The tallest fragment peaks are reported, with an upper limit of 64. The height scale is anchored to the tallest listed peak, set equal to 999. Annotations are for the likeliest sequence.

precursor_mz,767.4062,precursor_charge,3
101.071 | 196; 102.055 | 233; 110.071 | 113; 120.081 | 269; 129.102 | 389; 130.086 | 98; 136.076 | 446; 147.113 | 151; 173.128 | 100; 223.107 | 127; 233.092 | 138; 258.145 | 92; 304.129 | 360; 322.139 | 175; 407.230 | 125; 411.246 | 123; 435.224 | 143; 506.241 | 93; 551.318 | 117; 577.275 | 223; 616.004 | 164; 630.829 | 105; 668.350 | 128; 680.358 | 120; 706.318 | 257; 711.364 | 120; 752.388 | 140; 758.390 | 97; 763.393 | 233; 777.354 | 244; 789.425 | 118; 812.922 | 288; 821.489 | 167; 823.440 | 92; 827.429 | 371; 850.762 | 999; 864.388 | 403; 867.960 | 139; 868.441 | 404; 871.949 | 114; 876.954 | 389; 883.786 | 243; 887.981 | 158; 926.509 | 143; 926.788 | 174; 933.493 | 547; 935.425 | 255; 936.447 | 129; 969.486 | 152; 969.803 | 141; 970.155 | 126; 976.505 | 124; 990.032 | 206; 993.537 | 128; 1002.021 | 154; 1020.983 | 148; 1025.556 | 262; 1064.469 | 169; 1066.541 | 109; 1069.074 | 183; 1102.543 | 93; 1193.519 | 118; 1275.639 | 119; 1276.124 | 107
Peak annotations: 147.113 [y1 +K], 821.489 [y6], 411.246 [y6^2], 993.537 [y8 +GD], 812.922 [y14^2], 876.954 [y15^2 +Q], 933.493 [y16^2 +I], 990.032 [y17^2 +L], 1025.556 [y18^2 +A], 1069.074 [y19^2 +S], 322.139 [b3 +YSA], 435.224 [b4 +L], 129.102 [y1-H2O], 130.086 [y1-NH3], 976.505 [y8-NH3], 868.441 [y15-NH3^2], 233.092 [b2-H2O], 304.129 [b3-H2O], 223.107 [a2], 407.230 [a4], 258.145 [int. SLG], 101.071 [immonium Q], 102.055 [immonium E], 136.076 [immonium Y]
Suggested sequence: YSALIQGMDKSLGDIREYLK
Probability correct: 90%
Modified residues: none; Elemental formula: C102H166N26O32S; Matched intensity: 43%; Cleavages seen: 9 of 19; Taxon: Akkermansia muciniphila; Measured neutral mass: 2299.197 Da

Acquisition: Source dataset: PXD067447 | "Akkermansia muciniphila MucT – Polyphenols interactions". Taxonomy: Akkermansia muciniphila ATCC BAA-835. Experimental condition: strain: MucT (ATCC BAA-835); material: cells; medium: basal medium; treatment: vehicle control; time: 21 h. Enzyme: trypsin. The spectra come from Orbitrap Exploris 480, and fragmentation was by HCD.